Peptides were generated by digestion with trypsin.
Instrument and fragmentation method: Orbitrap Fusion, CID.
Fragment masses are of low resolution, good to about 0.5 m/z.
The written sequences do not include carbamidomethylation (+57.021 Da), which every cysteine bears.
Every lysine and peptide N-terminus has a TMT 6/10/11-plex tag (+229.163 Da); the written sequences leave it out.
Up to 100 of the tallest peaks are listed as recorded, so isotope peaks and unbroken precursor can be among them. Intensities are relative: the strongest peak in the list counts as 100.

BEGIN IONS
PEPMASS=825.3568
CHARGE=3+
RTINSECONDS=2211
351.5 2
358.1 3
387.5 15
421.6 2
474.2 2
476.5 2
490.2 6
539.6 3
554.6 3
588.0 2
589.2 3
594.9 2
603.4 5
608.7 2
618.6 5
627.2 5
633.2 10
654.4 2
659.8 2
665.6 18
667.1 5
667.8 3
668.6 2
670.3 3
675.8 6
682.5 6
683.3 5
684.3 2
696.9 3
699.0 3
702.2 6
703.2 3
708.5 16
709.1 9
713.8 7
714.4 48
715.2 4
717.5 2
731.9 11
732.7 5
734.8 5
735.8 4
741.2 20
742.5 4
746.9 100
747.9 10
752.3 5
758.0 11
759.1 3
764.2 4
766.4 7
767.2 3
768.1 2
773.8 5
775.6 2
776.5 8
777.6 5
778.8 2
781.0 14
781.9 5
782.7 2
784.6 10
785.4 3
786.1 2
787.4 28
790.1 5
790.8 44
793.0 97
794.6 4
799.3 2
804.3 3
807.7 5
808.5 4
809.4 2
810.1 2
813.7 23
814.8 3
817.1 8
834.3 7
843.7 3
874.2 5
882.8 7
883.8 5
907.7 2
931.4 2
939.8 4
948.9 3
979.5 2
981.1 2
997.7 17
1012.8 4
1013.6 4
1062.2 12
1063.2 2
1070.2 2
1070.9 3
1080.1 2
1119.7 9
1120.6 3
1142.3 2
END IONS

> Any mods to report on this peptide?
Yes, it has phosphorylation on S4.

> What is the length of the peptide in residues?
17 residues in total.

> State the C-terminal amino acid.
Serine, S.

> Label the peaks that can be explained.
387.5 -> b(3)++, 665.6 -> b(13)+++, 708.5 -> b(14)+++, 714.4 -> b(15)-H3PO4+++, 731.9 -> b(8)++, 746.9 -> b(15)+++, 790.8 -> b(16)+++, 793.0 -> precursor-H3PO4+++, 979.5 -> b(5)-H3PO4, 997.7 -> b(13)++, 1062.2 -> b(14)++, 1119.7 -> b(15)++

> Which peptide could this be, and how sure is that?
AKDS[Phospho]HQQESTNNDEDMS
Confidence: 0.98

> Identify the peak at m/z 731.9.
The ion at m/z 731.9 is b(8)++, corresponding to the first 8 residues (AKDSHQQE), charge 2+.

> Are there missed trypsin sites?
Missed after K2; count 1.

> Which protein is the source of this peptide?
Proenkephalin-A (Penk, P22005), residues 168 to 184.

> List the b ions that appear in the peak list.
b3, b8, b13, b14, b15 and b16.